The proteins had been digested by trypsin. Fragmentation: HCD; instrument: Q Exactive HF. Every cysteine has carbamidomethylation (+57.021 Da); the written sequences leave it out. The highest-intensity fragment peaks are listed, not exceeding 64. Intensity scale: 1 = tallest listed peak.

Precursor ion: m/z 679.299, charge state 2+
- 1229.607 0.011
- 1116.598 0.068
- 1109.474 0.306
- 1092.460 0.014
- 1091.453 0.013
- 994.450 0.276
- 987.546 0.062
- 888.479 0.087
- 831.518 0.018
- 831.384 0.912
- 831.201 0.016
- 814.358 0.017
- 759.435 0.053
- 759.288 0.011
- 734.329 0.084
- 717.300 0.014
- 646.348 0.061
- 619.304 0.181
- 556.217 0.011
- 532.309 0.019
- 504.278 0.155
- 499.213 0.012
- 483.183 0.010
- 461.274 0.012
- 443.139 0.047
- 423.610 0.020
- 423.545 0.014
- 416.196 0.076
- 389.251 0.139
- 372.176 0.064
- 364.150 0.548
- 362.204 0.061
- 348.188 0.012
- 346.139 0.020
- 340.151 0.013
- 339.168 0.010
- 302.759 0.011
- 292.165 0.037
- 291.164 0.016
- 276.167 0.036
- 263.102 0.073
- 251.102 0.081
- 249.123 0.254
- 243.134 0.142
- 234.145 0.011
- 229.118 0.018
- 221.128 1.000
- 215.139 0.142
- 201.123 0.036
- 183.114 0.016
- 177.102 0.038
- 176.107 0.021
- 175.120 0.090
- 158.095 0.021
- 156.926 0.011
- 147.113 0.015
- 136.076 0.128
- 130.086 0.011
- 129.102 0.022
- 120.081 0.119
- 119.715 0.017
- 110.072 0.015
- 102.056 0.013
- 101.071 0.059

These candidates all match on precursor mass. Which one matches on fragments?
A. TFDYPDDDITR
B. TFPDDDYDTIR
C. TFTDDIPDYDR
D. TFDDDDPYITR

TFDYPDDDITR, choice A. The b and y ion matches total 12 for A, 5 for B, 3 for C and 7 for D.

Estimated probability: 99%
Fragment ions: a(2) (221.13); y(7) (831.38); b(3) (364.15); y(9) (1109.47); y(8) (994.45); b(2) (249.12); y(5) (619.30); y(4) (504.28); int. IT (215.14); y(3) (389.25); Y immonium (136.08); F immonium (120.08); y(1) (175.12); y(6) (734.33); y(7) 2+ (416.20); int. FD (263.10); int. PDDD (443.14); int. DI-CO (201.12); y(2) (276.17); y(1)-NH3 (158.10); b(3)-H2O (346.14); int. DI (229.12); y(7)-NH3 (814.36); y(6)-NH3 (717.30)
Likely co-fragmented peptide: LEEVELNAVAGSK [z=2] - y(1) (147.11); y(2) (234.15); b(2) (243.13); y(3) (291.16); y(4) (362.20); b(3) (372.18); y(5) (461.27); y(6) (532.31); y(7) (646.35); y(8) (759.44); y(9) (888.48); y(10) (987.55)